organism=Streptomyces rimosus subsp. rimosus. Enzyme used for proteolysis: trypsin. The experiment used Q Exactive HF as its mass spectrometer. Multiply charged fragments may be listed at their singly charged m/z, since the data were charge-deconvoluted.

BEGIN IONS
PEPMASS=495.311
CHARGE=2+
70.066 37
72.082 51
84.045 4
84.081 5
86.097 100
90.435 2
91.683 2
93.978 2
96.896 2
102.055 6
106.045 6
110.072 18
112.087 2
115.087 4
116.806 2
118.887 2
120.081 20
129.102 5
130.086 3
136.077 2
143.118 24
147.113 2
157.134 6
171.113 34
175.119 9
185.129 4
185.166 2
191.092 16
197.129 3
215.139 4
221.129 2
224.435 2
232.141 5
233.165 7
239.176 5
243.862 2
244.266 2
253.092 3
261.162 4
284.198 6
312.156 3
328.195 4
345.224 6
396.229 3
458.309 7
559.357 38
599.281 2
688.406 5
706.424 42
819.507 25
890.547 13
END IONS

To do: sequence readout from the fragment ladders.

The precursor's neutral mass is 988.607 Da, given m/z 495.311 and charge 2+.

y-ion ladder, read starting at the C-terminus, from H2O plus a proton (19.018):
y1 175.119: +156.101 = R
y2 232.141: +57.022 = G
y3 345.224: +113.083 = L/I
y4 458.309: +113.085 = L/I
y5 559.357: +101.048 = T
y6 706.424: +147.067 = F
y7 819.507: +113.083 = L/I
y8 890.547: +71.040 = A
Last y ion to MH+: 99.07 = V

Starting from a proton (1.007), the b series reads from the N-terminus:
b2 171.113: +170.106 = perhaps A + V, or G + L/I (order unknown)
b3 284.198: +113.085 = L/I

The match is VALFTILGR (calculated mass 988.607 Da). The steps do not tell L from I, so the letters chosen there are not shown by the ladders.

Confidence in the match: near certain
Peak assignments: 72.082 [imm. V], 86.097 [imm. L/I], 112.087 [imm. R-17], 120.081 [imm. F], 143.118 [a(2)], 157.134 [internal AL-28], 171.113 [b(2)], 175.119 [y(1)], 185.129 [internal AL], 197.129 [internal TI-18], 215.139 [internal TI], 232.141 [y(2)], 233.165 [internal LF-28], 261.162 [internal LF], 284.198 [b(3)], 328.195 [y(3)-17], 345.224 [y(3)], 458.309 [y(4)], 559.357 [y(5)], 706.424 [y(6)], 819.507 [y(7)], 890.547 [y(8)]